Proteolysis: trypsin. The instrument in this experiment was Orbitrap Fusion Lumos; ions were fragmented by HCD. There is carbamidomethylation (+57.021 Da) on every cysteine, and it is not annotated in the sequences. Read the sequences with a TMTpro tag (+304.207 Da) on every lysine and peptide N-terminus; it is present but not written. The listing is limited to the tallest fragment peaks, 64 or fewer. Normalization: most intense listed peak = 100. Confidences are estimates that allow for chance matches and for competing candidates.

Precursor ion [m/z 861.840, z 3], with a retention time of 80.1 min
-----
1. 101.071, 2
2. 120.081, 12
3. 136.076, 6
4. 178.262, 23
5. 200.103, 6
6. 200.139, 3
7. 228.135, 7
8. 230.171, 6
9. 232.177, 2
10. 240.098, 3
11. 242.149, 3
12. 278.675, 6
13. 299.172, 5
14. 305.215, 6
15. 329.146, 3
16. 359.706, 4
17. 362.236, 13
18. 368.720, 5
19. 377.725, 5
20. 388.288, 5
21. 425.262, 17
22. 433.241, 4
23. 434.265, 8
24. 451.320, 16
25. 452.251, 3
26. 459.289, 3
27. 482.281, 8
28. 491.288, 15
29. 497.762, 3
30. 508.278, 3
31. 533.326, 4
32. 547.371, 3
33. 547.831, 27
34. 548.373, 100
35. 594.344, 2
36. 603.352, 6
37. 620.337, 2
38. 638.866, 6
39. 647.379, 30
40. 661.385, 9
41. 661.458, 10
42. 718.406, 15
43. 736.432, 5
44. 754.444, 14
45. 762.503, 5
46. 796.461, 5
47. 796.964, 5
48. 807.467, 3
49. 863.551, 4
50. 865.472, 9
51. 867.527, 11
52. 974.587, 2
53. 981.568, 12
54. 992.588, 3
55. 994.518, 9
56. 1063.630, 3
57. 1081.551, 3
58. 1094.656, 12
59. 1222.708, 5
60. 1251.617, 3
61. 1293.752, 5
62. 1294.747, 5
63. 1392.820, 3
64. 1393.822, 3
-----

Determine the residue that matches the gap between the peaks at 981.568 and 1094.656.
Spacing 113.088 -> leucine or isoleucine (L/I), residue mass 113.084.

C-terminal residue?
Residue: lysine (K).

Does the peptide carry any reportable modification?
Yes, it carries deamidation on Q14.

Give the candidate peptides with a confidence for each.
GPPPTLNLQAVQAQ[Deamidated]TTLPK
Posterior probability: 98%

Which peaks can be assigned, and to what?
101.071  imm(Q)
200.103  int. QA
200.139  int. LN-CO
228.135  int. LN
242.149  int. LQ
299.172  int. QAV
305.215  intact tag
329.146  int. QAQ[Deamidated]
362.236  b1+
451.320  y1+
459.289  b2+
548.373  y2+
620.337  int. PPPTLN
661.458  y3+
736.432  b5-H2O+
754.444  b5+
762.503  y4+
863.551  y5+
867.527  b6+
974.587  y6-H2O+
981.568  b7+
992.588  y6+
1063.630  y7+
1094.656  b8+
1222.708  b9+
1293.752  b10+
1294.747  b10+ isotope
1392.820  b11+
1393.822  b11+ isotope

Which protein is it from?
Titin (Ttn, A2ASS6), residues 3829 to 3847.

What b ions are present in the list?
b1, b2, b5, b6, b7, b8, b9, b10 and b11.

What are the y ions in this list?
y1, y2, y3, y4, y5, y6 and y7.